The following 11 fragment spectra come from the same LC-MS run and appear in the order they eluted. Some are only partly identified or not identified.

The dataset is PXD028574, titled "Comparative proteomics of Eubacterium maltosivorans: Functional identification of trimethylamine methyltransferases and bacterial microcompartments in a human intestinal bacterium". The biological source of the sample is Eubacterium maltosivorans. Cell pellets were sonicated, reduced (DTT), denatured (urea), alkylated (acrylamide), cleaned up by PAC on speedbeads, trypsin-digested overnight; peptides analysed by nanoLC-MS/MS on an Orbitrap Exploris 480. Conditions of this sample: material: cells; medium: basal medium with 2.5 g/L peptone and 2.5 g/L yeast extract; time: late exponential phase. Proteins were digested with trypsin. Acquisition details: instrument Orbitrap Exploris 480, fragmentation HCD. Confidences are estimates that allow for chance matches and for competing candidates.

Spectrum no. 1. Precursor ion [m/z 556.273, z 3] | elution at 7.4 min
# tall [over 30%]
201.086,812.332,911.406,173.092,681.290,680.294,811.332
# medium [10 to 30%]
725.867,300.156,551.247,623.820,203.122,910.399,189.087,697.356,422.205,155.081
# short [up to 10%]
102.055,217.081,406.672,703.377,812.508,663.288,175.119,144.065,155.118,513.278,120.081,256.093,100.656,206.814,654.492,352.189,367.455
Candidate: DTGFTDQAKGEVKDR
Confidence: 0.90
Modifications: none; Species: Eubacterium maltosivorans; Stretches of unproven order: D1-T2, T5-K9, G10-D14
Marked peaks: 102.06 = E immonium, 120.08 = F immonium, 175.12 = y1, 189.09 = a2, 217.08 = b2, 256.09 = b3-H2O, 352.19 = y6²⁺, 623.82 = y11²⁺, 697.36 = y12²⁺, 703.38 = y6, 725.87 = y13²⁺

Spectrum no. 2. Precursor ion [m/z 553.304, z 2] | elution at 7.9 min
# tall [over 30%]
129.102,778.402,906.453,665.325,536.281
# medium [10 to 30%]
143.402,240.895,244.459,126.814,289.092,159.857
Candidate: AKQLEAGFNK
Confidence: 0.90
Modifications: none; Species: Eubacterium maltosivorans; Stretches of unproven order: A1-K2, A6-K10
Marked peaks: 129.10 = y1-H2O, 536.28 = y5, 665.33 = y6, 778.40 = y7, 906.45 = y8

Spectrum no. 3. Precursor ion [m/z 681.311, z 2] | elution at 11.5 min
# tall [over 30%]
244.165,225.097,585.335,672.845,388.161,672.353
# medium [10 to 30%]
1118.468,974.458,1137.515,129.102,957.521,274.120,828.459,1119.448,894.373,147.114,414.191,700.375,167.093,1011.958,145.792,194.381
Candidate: SHYAEMNGIDPK
Confidence: 0.90
Modifications: none; Species: Eubacterium maltosivorans; Stretches of unproven order: S1-H2, A4-D10
Marked peaks: 129.10 = y1-H2O, 147.11 = y1, 225.10 = b2, 244.17 = y2, 388.16 = b3, 974.46 = y9, 1137.52 = y10

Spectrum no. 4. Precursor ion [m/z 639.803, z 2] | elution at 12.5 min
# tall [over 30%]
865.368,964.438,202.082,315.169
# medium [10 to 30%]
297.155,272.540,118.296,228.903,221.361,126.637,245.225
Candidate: NSIVGSGCEVEGK
Confidence: 0.90
Modifications: none; Species: Eubacterium maltosivorans; Stretches of unproven order: N1-S2, G5-K13
Marked peaks: 202.08 = b2, 297.16 = b3-H2O, 315.17 = b3, 865.37 = y9, 964.44 = y10

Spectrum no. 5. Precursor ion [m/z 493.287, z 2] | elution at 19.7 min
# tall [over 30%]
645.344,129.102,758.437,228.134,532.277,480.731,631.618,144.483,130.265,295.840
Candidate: LNIIVEER
Confidence: 0.90
Modifications: none; Species: Eubacterium maltosivorans; Stretches of unproven order: L1-N2, V5-R8
Marked peaks: 228.13 = b2, 532.28 = y4, 645.34 = y5, 758.44 = y6

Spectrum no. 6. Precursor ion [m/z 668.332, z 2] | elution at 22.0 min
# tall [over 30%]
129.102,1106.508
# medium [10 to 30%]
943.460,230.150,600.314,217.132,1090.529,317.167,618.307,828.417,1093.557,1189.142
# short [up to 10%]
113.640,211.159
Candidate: TKYDLDYYVR
Confidence: 0.90
Modifications: none; Species: Eubacterium maltosivorans; Stretches of unproven order: T1-K2, L5-D6, Y7-R10
Marked peaks: 230.15 = b2, 600.31 = y4, 828.42 = y6, 943.46 = y7, 1106.51 = y8

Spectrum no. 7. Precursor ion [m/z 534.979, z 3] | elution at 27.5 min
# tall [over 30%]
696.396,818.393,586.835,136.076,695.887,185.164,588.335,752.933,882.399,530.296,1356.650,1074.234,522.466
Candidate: VLAFLLKDDVEKGR
Confidence: 0.90
Modifications: none; Species: Eubacterium maltosivorans; Stretches of unproven order: V1-L2, A3-F4, L6-K7, V10-R14
Marked peaks: 185.16 = a2, 530.30 = y9²⁺, 586.84 = y10²⁺, 588.34 = y5, 695.89 = y12²⁺, 818.39 = y7

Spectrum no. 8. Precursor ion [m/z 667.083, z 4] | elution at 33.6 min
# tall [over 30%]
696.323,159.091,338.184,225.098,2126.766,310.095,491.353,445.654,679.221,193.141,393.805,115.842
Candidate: SHLPVIIDPSHATGINWMVESM(+15.99)SK
Confidence: 0.60
Marked peaks: 159.09 = W immonium, 225.10 = b2, 338.18 = b3, 696.32 = y6

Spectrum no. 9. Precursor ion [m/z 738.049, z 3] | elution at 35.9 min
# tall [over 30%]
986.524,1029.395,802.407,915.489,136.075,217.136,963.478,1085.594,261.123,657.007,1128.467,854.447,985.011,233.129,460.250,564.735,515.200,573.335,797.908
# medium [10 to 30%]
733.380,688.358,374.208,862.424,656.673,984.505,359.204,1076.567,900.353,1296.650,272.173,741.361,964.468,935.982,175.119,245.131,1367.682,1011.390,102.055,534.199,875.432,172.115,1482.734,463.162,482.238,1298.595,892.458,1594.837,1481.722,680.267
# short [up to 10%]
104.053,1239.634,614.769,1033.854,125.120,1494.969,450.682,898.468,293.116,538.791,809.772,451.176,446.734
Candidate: MIPYLLNAGYITESDVEKR
Confidence: 0.99
Modifications: none; Species: Eubacterium maltosivorans; Stretches of unproven order: M1-I2, S14-K18
Marked peaks: 102.06 = E immonium, 104.05 = M immonium, 136.08 = Y immonium, 175.12 = y1, 217.14 = a2, 245.13 = b2, 374.21 = int. IPY, 482.24 = y8²⁺, 538.79 = y9²⁺, 656.67 = y17³⁺, 657.01 = y17³⁺+i, 733.38 = y6, 741.36 = y13²⁺, 797.91 = y14²⁺, 854.45 = y15²⁺, 862.42 = y7, 898.47 = b8-H2O, 935.98 = y16²⁺, 963.48 = y8, 984.51 = y17²⁺, 985.01 = y17²⁺+i, 1076.57 = y9, 1239.63 = y10, 1296.65 = y11, 1367.68 = y12, 1481.72 = y13, 1482.73 = y13+i, 1594.84 = y14
Likely co-fragmented peptide: QM(+15.99)FGAEGYEVVAINDLTSPR/3 at m/z 738.35, with 272.17 = y2, 359.20 = y3, 460.25 = y4, 573.34 = y5, 680.27 = b6, 688.36 = y6, 802.41 = y7, 900.35 = b8, 915.49 = y8, 986.52 = y9, 1029.40 = b9, 1085.59 = y10, 1128.47 = b10

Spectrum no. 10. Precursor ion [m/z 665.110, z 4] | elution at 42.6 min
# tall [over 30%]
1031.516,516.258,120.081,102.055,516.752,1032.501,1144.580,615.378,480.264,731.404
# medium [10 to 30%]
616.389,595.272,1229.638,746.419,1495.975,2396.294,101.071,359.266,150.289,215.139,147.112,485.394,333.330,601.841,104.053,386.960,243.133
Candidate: MGTKVTIVEALEQILPNEDKDVSK
Confidence: 0.60
Marked peaks: 101.07 = Q immonium, 102.06 = E immonium, 104.05 = M immonium, 147.11 = y1, 480.26 = b9²⁺, 516.26 = y9²⁺, 731.40 = b7, 1031.52 = y9, 1144.58 = y10

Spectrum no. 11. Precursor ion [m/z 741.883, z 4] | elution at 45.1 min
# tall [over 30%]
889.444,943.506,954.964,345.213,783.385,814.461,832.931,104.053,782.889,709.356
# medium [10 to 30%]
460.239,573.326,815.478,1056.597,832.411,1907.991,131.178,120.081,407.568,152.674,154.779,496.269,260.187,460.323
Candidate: KKENGIGFNAATGEFVNMIEAGIIDPTK
Confidence: 0.90
Modifications: none; Species: Eubacterium maltosivorans; Stretches of unproven order: K1-E14, V16-N17, A21-I23, P26-K28
Marked peaks: 104.05 = M immonium, 120.08 = F immonium, 345.21 = y3, 460.24 = y4, 573.33 = y5, 709.36 = b14²⁺, 782.89 = b15²⁺, 783.39 = b15²⁺+i, 814.46 = y8, 889.44 = b17²⁺, 943.51 = y9, 954.96 = b18²⁺, 1056.60 = y10